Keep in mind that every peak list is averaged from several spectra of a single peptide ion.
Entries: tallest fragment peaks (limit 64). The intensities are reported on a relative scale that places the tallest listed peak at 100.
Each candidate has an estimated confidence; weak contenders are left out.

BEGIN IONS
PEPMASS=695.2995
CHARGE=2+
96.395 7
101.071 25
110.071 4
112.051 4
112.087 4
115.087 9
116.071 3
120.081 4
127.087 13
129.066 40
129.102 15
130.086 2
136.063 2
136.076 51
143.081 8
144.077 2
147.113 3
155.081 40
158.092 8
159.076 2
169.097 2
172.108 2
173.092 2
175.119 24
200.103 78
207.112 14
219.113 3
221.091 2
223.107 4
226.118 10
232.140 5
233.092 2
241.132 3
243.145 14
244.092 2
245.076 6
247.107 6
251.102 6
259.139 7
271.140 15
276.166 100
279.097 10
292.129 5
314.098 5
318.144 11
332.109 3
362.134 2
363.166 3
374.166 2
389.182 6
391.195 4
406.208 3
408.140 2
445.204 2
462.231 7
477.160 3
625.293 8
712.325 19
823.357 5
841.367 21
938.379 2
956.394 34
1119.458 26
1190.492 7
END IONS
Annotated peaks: 175.119 y1; 276.166 y2; 391.195 y3; 462.231 y4; 625.293 y5; 712.325 y6; 841.367 y7; 956.394 y8; 1119.458 y9; 1190.492 y10; 129.066 b2; 200.103 b3; 271.140 b4; 158.092 y1-NH3; 259.139 y2-NH3; 374.166 y3-NH3; 445.204 y4-NH3; 823.357 y7-H2O; 938.379 y8-H2O; 101.071 a2; 172.108 a3; 243.145 a4; 115.087 int(AA-CO); 143.081 int(AA); 223.107 int(SY-CO); 233.092 int(SY-H2O); 245.076 int(DE); 251.102 int(SY); 279.097 int(YD); 314.098 int(DES-H2O); 332.109 int(DES); 408.140 int(YDE); 112.087 immonium R-NH3; 136.076 immonium Y
Possible identities:
- GAAAYDESYADTR - near certain, 99%
Formula: C58H84N16O24
Calculated mass: 1388.5844 Da
Explained intensity: 75%
Cleavages seen: 11 of 12
Protein: Glycosyl hydrolase DigH (digH, P64426)
Residues: 313-325
Order not fixed by the main ion series: G1-A2

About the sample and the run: The sample was sourced from Escherichia coli. Fragmentation used: HCD.